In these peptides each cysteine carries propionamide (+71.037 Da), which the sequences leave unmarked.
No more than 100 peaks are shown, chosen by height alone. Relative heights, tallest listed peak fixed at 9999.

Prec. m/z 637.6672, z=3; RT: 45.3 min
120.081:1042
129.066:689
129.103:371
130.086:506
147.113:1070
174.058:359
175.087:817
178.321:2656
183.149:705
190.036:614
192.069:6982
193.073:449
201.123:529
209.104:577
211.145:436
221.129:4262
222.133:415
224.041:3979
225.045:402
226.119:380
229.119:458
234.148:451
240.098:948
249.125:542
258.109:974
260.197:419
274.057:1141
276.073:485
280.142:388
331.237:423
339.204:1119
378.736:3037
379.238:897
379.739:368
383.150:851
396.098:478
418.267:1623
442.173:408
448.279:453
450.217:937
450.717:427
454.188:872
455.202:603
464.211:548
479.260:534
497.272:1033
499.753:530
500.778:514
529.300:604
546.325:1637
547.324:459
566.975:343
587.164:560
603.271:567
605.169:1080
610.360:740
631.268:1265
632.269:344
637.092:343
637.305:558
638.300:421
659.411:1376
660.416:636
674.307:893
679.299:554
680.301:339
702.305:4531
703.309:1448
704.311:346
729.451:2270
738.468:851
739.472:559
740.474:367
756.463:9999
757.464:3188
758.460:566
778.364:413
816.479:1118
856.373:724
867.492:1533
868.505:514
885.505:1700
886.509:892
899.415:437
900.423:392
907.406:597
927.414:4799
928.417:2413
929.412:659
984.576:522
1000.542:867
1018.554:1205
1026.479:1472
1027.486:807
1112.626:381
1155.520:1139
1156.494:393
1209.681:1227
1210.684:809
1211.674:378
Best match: TFCAHAPGAVEPLQSAIK (firm)
Modifications: only the fixed ones
Monoisotopic mass: 1909.9720 Da
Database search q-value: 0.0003
Order taken from the database: T1-F2, C3-H5
Ions assigned: 120.081 = imm. F, 129.066 = int. GA, 129.103 = y1-H2O, 130.086 = y1-NH3, 147.113 = y1, 183.149 = int. PL-CO, 201.123 = y4-NH3^2, 209.104 = int. AH, 211.145 = int. PL, 221.129 = a2, 222.133 = a2 13C, 226.119 = int. APG, 229.119 = int. VE, 249.125 = b2, 260.197 = y2, 280.142 = int. AHA, 331.237 = y3, 339.204 = int. PLQ, 378.736 = y7^2, 379.238 = y7^2 13C, 379.739 = y7^2 13C2, 383.150 = int. CAH, 418.267 = y4, 454.188 = int. CAHA, 455.202 = b9-H2O^2, 464.211 = b9^2, 497.272 = int. PLQSA, 529.300 = y5-NH3, 546.325 = y5, 547.324 = y5 13C, 603.271 = a5, 610.360 = int. PLQSAI, 631.268 = b5, 632.269 = b5 13C, 659.411 = y6, 660.416 = y6 13C, 674.307 = a6, 702.305 = b6, 703.309 = b6 13C, 704.311 = b6 13C2, 756.463 = y7, 757.464 = y7 13C, 856.373 = b8, 867.492 = y8-H2O, 885.505 = y8, 886.509 = y8 13C, 899.415 = a9, 900.423 = a9 13C, 927.414 = b9, 928.417 = b9 13C, 984.576 = y9, 1026.479 = b10, 1027.486 = b10 13C, 1112.626 = y11, 1155.520 = b11, 1209.681 = y12, 1210.684 = y12 13C

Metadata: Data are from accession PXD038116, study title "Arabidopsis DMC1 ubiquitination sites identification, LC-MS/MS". The study asks how the meiotic recombinase DMC1 of Arabidopsis is ubiquitinated and degraded. Recombinant DMC1 expressed in and purified from E. coli was ubiquitinated in vitro and analysed by LC-MS/MS to map ubiquitinated lysines. The digestion used trypsin. Mass spectrometer used: Orbitrap Fusion Lumos.